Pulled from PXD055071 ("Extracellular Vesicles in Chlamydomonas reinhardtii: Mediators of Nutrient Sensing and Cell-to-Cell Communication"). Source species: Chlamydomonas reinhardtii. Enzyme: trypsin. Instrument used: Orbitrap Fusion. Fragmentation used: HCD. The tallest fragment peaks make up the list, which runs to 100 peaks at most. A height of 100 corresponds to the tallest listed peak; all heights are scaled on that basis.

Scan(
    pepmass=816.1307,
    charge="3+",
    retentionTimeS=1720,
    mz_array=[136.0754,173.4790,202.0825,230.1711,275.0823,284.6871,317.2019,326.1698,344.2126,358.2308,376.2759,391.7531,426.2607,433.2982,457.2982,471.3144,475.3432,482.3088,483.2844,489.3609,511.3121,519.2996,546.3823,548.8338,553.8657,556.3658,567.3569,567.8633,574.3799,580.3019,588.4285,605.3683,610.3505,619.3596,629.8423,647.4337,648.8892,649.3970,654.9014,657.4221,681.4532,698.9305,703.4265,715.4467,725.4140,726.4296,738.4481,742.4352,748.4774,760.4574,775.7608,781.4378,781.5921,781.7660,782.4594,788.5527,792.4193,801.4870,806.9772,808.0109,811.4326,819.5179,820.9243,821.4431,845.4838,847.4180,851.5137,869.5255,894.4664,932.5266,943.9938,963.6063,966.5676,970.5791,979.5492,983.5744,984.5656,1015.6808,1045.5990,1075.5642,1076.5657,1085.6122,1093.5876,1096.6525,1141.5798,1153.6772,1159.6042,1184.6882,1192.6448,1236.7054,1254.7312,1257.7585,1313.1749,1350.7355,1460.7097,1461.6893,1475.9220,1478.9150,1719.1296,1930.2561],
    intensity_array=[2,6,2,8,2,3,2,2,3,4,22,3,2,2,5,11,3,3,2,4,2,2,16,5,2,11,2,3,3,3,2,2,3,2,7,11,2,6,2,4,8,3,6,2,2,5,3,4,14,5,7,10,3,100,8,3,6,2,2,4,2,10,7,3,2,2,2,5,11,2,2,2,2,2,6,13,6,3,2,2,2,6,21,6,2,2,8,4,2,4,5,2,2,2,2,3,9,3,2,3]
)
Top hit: (tmt)-QLPLTSNLGTVNC(cam)ATTGIK(tmt)
Confidence: secure
Lower-ranked matches: none
Formula: C100[13C]8H186N26[15N]2O33S | Monoisotopic mass: 2445.3667 Da | Bond coverage: 16 of 18 | Neutral mass: 2445.370 Da
What each peak is: 376.2759 [y1]; 1093.5876 [y8]; 546.3823 [y3]; 748.4774 [y5]; 983.5744 [b7]; 471.3144 [b2]; 647.4337 [y4]; 819.5179 [y6]; 681.4532 [b4]; 230.1711 [cleaved tag]; 979.5492 [y7]; 1096.6525 [b8]; 869.5255 [b6]; 1254.7312 [b10]; 1236.7054 [b10-H2O]; 358.2308 [b1]; 489.3609 [y2]; 1192.6448 [y9]; 1153.6772 [b9]; 851.5137 [b6-H2O]; 1350.7355 [y11]; 1076.5657 [y8-NH3]; 1075.5642 [y8-H2O]